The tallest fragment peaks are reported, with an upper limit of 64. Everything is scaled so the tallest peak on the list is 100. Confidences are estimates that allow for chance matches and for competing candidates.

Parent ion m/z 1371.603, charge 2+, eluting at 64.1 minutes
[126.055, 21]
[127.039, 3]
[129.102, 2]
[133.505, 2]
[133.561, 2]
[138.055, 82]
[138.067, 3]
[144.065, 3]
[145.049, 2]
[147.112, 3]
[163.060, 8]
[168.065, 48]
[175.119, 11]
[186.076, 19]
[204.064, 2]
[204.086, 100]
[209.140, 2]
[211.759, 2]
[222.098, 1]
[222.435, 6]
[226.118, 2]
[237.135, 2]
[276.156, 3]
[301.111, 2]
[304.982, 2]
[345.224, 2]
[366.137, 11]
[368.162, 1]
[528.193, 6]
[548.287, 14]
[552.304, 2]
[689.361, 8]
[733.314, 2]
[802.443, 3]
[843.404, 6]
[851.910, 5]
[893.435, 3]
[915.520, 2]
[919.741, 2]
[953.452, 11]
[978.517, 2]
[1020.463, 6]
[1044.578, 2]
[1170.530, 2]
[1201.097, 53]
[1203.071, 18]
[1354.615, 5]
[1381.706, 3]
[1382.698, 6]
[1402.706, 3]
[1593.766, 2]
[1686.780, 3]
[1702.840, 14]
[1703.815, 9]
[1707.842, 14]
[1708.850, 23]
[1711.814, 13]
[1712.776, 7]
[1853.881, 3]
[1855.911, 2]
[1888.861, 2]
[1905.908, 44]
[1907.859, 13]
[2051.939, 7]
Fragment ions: 147.112 is y1 +K, 276.156 is y2 +E, 552.304 is y4 +YL, 689.361 is y5 +H, 802.443 is y6 +L, 915.520 is y7 +I, 1044.578 is y8 +E, 1402.706 is y11 +TQE, 301.111 is b3 +DNA, 129.102 is y1-H2O, 138.055 is ox HexNAc fragment, 144.065 is ox HexNAc fragment, 168.065 is ox HexNAc-2H2O, 186.076 is ox HexNAc-H2O, 204.086 is ox HexNAc, 366.137 is ox HexHexNAc, 528.193 is ox Hex2HexNAc, 851.910 is Y0^2, 953.452 is Y1^2, 1702.840 is Y0, 1905.908 is Y1, 2051.939 is Y1+Fuc
Candidate peptides:
1. DN(HexNAc2Hex3Fuc1)ATQEEILHYLEK via the M+1 peak 0.90
Molecular formula: C114H181N21O56
Calculated mass: 2740.1961 Da
Share of listed intensity explained: 57%
Backbone bonds with an ion: 8 of 13
Source protein: Prosaposin (Psap, Q61207)
Location: 79-92
Taxon: Mus musculus

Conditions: Sample source (organism): Mus musculus. Experimental condition: material: male germ cells; time: round spermatids; fraction: fraction 1. For digestion, trypsin was used. Recorded with HCD fragmentation (instrument: Q Exactive HF).